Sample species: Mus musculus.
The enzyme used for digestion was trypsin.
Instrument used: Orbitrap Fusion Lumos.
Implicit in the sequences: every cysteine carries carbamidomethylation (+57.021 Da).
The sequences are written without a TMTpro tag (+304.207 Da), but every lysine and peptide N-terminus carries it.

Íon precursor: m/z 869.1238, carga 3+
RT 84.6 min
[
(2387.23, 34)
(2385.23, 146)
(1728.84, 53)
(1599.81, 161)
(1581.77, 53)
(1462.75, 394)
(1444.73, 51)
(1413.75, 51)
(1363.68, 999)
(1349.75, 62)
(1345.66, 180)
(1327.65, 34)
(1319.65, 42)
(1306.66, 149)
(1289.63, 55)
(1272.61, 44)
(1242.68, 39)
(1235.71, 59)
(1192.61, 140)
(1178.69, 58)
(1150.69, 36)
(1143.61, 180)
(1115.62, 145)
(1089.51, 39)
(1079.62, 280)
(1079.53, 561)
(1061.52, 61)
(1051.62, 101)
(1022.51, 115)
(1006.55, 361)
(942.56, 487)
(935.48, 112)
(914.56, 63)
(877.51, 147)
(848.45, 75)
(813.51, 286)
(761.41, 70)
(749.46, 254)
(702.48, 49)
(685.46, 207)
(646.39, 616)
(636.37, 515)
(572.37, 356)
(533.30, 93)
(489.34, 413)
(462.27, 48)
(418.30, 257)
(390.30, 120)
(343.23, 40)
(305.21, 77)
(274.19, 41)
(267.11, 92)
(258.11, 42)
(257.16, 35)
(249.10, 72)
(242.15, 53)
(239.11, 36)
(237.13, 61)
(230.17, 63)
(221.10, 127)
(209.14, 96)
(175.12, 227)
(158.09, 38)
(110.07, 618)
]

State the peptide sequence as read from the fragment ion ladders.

Precursor m/z 869.1238, charge 3+, neutral mass 2604.350 Da.

y ions, from the C-terminus, starting at water plus a proton (19.018):
y1 175.12: +156.10 = R
y2 274.19: +99.07 = V
y4 462.27: +188.08 = a gap that could be G + M, or S + T
y5 533.30: +71.03 = A
y6 646.39: +113.09 = L/I
y7 761.41: +115.02 = D
y8 848.45: +87.04 = S
y9 935.48: +87.03 = S
y10 1022.51: +87.03 = S
y11 1079.53: +57.02 = G
y12 1192.61: +113.08 = L/I
y13 1306.66: +114.05 = N
y14 1363.68: +57.02 = G
y15 1462.75: +99.07 = V
y16 1599.81: +137.06 = H
y17 1728.84: +129.03 = E
From the last y ion to the intact peptide (MH+): 876.52 = an unresolved gap

b series from the N-terminal end, starting value H+ (1.007):
b1 418.30: +417.29 = L/I with the terminal +304.21
b2 489.34: +71.04 = A
b3 636.37: +147.03 = M(+15.99)
b4 749.46: +113.09 = L/I
b5 877.51: +128.05 = Q
b6 1006.55: +129.04 = E
b7 1143.61: +137.06 = H
b8 1242.68: +99.07 = V
b10 1413.75: +171.07 = a gap that could be G + N

Putting the steps together: LAM[Oxidation]LQEHVGNLGSSSDLA(188.08 Da)VR. This is not a full sequence. L = Leu or Ile.

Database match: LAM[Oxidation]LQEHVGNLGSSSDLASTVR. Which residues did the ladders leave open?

ST accounts for the 188.08 gap (calc. 188.080).
Calculated mass 2604.350 Da; observed 2604.350 Da.

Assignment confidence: 99%
Interpreted peaks:
175.12	y1
274.19	y2
462.27	y4
533.30	y5
646.39	y6
761.41	y7
848.45	y8
935.48	y9
1022.51	y10
1079.53	y11
1192.61	y12
1306.66	y13
1363.68	y14
1462.75	y15
1599.81	y16
1728.84	y17
418.30	b1
489.34	b2
636.37	b3
749.46	b4
877.51	b5
1006.55	b6
1143.61	b7
1242.68	b8
1413.75	b10
158.09	y1-NH3
257.16	y2-NH3
1061.52	y11-H2O
1289.63	y13-NH3
1345.66	y14-H2O
1444.73	y15-H2O
572.37	b3-CH4SO
685.46	b4-CH4SO
813.51	b5-CH4SO
942.56	b6-CH4SO
1079.62	b7-CH4SO
1178.69	b8-CH4SO
1235.71	b9-CH4SO
1349.75	b10-CH4SO
390.30	a1
1115.62	a7
209.14	int. HV-CO
237.13	int. HV
239.11	int. EH-CO
242.15	int. LQ
249.10	int. EH-H2O
258.11	int. QE
267.11	int. EH
110.07	immonium H
305.21	intact tag